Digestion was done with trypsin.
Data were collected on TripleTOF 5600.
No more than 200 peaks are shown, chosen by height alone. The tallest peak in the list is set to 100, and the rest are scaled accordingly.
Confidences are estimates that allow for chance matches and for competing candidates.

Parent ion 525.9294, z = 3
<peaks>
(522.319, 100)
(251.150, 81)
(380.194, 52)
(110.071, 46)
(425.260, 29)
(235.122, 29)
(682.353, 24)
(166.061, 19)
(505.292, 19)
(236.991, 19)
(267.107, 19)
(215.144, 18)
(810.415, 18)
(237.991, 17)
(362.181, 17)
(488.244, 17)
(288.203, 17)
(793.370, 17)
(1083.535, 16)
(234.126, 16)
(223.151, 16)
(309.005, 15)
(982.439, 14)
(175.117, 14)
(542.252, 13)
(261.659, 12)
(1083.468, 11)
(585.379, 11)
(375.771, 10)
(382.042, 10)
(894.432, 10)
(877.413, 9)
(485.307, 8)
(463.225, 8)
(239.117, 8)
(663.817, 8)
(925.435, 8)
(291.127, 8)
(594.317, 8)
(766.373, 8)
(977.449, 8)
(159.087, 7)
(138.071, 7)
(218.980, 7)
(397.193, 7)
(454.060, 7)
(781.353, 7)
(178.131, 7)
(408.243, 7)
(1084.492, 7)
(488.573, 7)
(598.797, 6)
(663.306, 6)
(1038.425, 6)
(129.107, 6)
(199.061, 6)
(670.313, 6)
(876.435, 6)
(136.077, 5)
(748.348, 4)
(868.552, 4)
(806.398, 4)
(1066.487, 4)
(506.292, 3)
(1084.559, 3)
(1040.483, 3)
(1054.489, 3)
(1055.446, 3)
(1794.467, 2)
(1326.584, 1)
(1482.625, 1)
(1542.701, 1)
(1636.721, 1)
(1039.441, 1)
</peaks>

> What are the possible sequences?
1) LHQ[Deamidated]ITGDQC[Carbamidomethyl]PHLR (confidence 0.99)

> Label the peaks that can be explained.
* 110.071 = H immonium
* 175.117 = y1
* 251.150 = b2
* 261.659 = y4(2+)
* 267.107 = internal-HQ[Deamidated]
* 288.203 = y2
* 362.181 = b3-H2O
* 380.194 = b3
* 397.193 = y6-NH3(2+)
* 408.243 = y3-NH3
* 425.260 = y3
* 463.225 = y7(2+)
* 505.292 = y4-NH3
* 506.292 = y4-NH3 iso1
* 522.319 = y4
* 542.252 = y9(2+)
* 594.317 = b5
* 598.797 = y10(2+)
* 663.306 = y11(2+)
* 682.353 = y5
* 748.348 = b7-H2O
* 766.373 = b7
* 793.370 = y6-NH3
* 810.415 = y6
* 876.435 = b8-H2O
* 877.413 = b8-NH3
* 894.432 = b8
* 925.435 = y7
* 982.439 = y8
* 1066.487 = y9-NH3

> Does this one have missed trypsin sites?
There are none.

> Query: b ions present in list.
b2, b3, b5, b7 and b8.

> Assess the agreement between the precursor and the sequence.
Theoretical m/z 525.9281; mass error +2.5 ppm.